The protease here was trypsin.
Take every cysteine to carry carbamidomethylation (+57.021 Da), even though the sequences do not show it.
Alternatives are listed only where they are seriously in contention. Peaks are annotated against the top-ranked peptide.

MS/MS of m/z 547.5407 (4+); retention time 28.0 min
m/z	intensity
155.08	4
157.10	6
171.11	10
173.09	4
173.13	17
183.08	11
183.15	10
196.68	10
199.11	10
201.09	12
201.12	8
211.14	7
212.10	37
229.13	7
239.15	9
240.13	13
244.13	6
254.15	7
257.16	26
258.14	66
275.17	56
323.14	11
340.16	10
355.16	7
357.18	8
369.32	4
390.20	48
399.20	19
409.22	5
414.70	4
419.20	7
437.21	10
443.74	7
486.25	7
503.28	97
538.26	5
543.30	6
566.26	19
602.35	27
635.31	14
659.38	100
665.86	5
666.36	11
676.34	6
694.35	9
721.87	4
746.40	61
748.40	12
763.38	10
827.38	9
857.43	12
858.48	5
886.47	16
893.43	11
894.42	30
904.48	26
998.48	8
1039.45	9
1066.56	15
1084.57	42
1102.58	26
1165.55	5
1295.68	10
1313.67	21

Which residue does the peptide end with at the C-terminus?
Lysine, symbol K.

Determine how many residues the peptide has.
Length: 20 residues.

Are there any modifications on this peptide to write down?
None to report.

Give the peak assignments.
275.17	y2 +QK
390.20	y3 +D
503.28	y4 +L
602.35	y5 +V
659.38	y6 +G
746.40	y7 +S
201.09	b2 +EA
437.21	b4 +VH
566.26	b5 +E
694.35	b6 +K
904.48	b8 +PL
1102.58	b10 +PT
1313.67	b12 +PN
257.16	y2-H2O
258.14	y2-NH3
486.25	y4-NH3
857.43	y8-NH3
183.08	b2-H2O
419.20	b4-H2O
676.34	b6-H2O
886.47	b8-H2O
443.74	b8-H2O^2
1084.57	b10-H2O
1295.68	b12-H2O
173.09	a2
409.22	a4
538.26	a5
666.36	a6
157.10	GV internal
171.11	AV internal
183.15	PL-CO internal
199.11	PT internal
211.14	PL internal
212.10	PN internal
244.13	SGV internal
340.16	PNQ internal
357.18	LDQ internal

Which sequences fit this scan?
EAVHEKPLPTPNQSGVLDQK - 0.99

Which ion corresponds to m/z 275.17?
Assignment for m/z 275.17: y2, i.e. the last 2 residues (QK), charge 1+.

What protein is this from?
Telomeric single stranded DNA binding POT1/Cdc13 domain-containing protein (SMACR_02602, A0A8S9A5N0), residues 1369 to 1388.

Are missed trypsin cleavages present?
No.